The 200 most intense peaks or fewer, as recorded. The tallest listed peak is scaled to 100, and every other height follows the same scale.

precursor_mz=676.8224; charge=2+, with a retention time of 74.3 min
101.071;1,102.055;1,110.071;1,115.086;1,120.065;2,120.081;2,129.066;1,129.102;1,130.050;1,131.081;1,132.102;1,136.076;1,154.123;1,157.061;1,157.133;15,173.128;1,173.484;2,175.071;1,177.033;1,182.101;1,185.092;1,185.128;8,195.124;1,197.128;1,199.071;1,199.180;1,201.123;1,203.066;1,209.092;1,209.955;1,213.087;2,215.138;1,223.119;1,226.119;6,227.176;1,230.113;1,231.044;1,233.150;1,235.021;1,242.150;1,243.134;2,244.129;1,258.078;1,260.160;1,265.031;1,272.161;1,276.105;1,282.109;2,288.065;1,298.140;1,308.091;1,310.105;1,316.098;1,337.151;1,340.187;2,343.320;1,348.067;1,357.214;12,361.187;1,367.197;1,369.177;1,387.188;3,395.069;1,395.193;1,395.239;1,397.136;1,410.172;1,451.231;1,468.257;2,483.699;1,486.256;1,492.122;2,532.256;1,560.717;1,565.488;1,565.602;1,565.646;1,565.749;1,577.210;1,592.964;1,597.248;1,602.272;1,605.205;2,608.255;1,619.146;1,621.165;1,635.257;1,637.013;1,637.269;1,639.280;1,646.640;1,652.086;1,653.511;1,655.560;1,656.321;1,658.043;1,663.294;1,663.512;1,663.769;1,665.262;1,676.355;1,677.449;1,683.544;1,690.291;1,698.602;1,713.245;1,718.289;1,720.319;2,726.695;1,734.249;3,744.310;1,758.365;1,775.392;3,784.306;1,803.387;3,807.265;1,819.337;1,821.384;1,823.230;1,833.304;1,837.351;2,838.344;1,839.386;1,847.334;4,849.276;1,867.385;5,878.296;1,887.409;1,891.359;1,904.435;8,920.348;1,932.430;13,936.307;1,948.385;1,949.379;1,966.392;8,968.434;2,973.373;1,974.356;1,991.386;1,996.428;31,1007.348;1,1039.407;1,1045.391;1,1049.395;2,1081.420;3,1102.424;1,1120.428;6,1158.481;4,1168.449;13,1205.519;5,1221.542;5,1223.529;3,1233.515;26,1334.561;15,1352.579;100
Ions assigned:
101.071,Q immonium
102.055,E immonium
120.081,F immonium
132.102,y1
242.150,y2-H2O
243.134,y2-NH3
260.160,y2
340.187,y3-NH3
357.214,y3
486.256,y4
602.272,b10-H2O(2+)
656.321,b6-CH4SO
663.294,b5
720.319,b6
803.387,b7-CH4SO
839.386,a7
867.385,b7
932.430,b8-CH4SO
968.434,a8
996.428,b8
1221.542,b10
Match: RMLDM[+15.9949]GFEPQI
Assignment confidence: 50%
Runners-up: RM[+15.9949]LDMGFEPQI (confidence 50%)
The site of the modification is ambiguous.
Neutral mass: 1351.630 Da

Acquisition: The sample under study is from Homo sapiens. Recorded for this sample: run type: fraction series; strain: SK-N-MC expressing HLA-A*02:01; material: cells; health: Ewing sarcoma; treatment: untreated; extract: HLA class I peptides (bb7.2 immunoprecipitation); fraction: 9. Digestion: none; peptides measured without protease treatment. Data acquired on Orbitrap Fusion.